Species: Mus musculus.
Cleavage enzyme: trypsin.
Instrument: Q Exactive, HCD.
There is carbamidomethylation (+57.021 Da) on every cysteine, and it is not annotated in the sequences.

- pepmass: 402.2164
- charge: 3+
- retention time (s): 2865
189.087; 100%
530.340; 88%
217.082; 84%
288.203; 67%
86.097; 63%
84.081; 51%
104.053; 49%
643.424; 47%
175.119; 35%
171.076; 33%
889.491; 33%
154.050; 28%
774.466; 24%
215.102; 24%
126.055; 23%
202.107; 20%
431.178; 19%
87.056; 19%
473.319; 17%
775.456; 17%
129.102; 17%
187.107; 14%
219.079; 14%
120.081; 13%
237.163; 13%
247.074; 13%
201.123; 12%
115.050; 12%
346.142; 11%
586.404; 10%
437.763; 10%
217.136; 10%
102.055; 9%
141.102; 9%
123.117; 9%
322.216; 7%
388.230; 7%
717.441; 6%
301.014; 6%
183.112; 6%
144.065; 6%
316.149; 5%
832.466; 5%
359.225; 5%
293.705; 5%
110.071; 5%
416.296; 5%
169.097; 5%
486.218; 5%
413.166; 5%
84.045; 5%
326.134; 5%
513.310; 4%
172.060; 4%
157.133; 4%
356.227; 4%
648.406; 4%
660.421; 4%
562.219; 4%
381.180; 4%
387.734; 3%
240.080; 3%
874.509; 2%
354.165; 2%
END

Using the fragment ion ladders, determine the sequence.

The 3+ precursor at m/z 402.2164 corresponds to a neutral mass of 1203.627 Da.

y series from the C-terminal end, starting value H2O + H+ (19.018):
y1 175.119: +156.101 = R
y2 288.203: +113.084 = L/I
y 530.340: +242.137 = a gap that could be E + L/I, or K + N
y 643.424: +113.084 = L/I
y 774.466: +131.042 = M
y 889.491: +115.025 = D
Intact peptide (MH+) less the final y ion: 315.14 = an unread stretch

From the N-terminus, the b series, with one proton (1.007) as its origin:
b2 217.082: +216.075 = a gap that could be D + T, or E + S
b3 316.149: +99.067 = V
b4 431.178: +115.029 = D
b5 562.219: +131.041 = M

Sequence with mass gaps: [216.075 Da]VDML[242.137 Da]LR. Mass does not tell L from I, so L stands for either.

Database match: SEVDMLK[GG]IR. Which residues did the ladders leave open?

The gap of 216.075 is SE, calculated 216.075.
The gap of 242.137 is K[GG], calculated 242.138.
Calculated mass 1203.628 Da; observed 1203.627 Da.

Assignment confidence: 0.99
Fragment ions: 84.045 Imm-E-H2O | 86.097 Imm-L/I | 102.055 Imm-E | 104.053 Imm-M | 175.119 y(1) | 187.107 internal VD-CO | 189.087 a(2) | 215.102 internal VD | 217.082 b(2) | 219.079 internal DM-CO | 247.074 internal DM | 288.203 y(2) | 316.149 b(3) | 322.216 y(4)++ | 346.142 internal VDM | 356.227 internal LK[GG] | 387.734 y(5)++ | 413.166 b(4)-H2O | 431.178 b(4) | 513.310 y(3)-NH3 | 530.340 y(3) | 562.219 b(5) | 643.424 y(4) | 774.466 y(5) | 889.491 y(6)